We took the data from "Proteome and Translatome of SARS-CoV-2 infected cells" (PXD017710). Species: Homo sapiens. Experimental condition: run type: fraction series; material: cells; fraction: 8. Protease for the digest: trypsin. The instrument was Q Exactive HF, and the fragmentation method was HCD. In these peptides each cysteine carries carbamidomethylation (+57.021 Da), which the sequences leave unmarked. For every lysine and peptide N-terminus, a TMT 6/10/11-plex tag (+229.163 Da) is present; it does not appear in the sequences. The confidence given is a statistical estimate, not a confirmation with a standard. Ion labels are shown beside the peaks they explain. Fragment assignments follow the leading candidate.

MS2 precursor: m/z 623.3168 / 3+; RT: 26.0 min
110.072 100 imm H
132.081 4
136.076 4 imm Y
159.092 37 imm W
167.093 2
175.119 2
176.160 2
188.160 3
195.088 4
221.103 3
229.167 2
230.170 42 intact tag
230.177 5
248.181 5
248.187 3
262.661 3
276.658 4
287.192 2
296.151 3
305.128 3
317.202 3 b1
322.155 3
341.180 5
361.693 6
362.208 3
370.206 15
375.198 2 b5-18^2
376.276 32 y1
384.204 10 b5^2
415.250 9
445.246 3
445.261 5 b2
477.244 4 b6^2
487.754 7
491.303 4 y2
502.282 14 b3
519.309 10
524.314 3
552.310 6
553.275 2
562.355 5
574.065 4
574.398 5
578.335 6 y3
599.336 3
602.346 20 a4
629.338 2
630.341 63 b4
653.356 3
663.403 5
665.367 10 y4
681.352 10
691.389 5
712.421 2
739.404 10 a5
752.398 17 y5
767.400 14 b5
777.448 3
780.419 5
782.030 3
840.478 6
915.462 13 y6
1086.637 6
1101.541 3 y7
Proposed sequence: SQGQHWYSSSDK 0.99
Mass error: +1.0 ppm; Matched intensity: 68%; Source protein: Caspase-10 (CASP10, Q92851); Residues: 3-14; Protein's organism: Homo sapiens; Order not shown by the fragments: none